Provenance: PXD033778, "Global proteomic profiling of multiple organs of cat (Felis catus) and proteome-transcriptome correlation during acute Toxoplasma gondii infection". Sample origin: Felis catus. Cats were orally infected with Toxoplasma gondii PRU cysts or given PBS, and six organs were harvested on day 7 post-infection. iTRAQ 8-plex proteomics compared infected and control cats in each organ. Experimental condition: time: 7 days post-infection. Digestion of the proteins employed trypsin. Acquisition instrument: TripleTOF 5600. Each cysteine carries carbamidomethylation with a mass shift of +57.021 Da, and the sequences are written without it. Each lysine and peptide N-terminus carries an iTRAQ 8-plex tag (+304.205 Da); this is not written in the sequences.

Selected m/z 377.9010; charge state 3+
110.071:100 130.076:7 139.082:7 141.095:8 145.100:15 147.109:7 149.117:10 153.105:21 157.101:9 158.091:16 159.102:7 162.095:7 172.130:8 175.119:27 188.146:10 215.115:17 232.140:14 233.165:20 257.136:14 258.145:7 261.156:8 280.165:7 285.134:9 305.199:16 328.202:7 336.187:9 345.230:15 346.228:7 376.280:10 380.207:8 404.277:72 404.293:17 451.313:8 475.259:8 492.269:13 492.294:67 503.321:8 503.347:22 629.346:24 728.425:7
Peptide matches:
1. VVHFLGR	very strong
Chemical formula: C46[13C]7H86N15[15N]O11; Theoretical neutral mass: 1130.6867 Da; Source protein: glycogenin glucosyltransferase (GYG1, A0ABI7YEY8); Organism: Felis catus; Order not shown by the fragments: none
Interpreted peaks: y1 175.119; y2 232.140; y3 345.230; y4 492.294; y5 629.346; y6 728.425; b1 404.277; b2 503.347; y1-NH3 158.091; y2-NH3 215.115; y3-NH3 328.202; y4-NH3 475.259; a1 376.280; internal HF 285.134; imm(H) 110.071